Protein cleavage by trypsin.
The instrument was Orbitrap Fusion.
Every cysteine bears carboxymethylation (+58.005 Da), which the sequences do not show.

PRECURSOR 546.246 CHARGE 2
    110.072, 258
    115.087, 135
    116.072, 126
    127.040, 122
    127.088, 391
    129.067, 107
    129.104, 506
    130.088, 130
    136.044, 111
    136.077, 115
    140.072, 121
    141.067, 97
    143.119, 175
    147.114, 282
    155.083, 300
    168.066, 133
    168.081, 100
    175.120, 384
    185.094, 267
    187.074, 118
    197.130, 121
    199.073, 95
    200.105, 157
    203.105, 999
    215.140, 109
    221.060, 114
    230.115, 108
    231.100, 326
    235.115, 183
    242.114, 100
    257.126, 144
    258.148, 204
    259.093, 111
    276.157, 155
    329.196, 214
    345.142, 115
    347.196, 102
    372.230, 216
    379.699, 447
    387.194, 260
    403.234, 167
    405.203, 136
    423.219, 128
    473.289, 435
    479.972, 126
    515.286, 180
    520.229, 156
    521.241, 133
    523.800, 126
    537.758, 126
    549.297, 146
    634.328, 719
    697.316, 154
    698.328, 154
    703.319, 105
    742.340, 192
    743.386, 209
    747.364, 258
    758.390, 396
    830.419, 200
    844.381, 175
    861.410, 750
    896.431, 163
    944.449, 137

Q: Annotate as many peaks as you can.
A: 147.114: y(1)+ | 276.157: y(2)+ | 405.203: y(3)+ | 520.229: y(4)+ | 747.364: y(6)+ | 861.410: y(7)+ | 231.100: b(2)+ | 345.142: b(3)+ | 129.104: y(1)-H2O+ | 130.088: y(1)-NH3+ | 258.148: y(2)-H2O+ | 387.194: y(3)-H2O+ | 844.381: y(7)-NH3+ | 203.105: a(2)+

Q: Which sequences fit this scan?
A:
  TENLNDEEK (99%)

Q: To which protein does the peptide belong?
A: Lymphocyte cytosolic protein 1 (LCP1, A0A4X1SET8), residues 620 to 628 (shared; other genes: 12).

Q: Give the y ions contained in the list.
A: y1, y2, y3, y4, y6 and y7.

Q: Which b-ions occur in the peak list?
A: b2 and b3.

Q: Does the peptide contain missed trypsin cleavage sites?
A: The peptide contains none.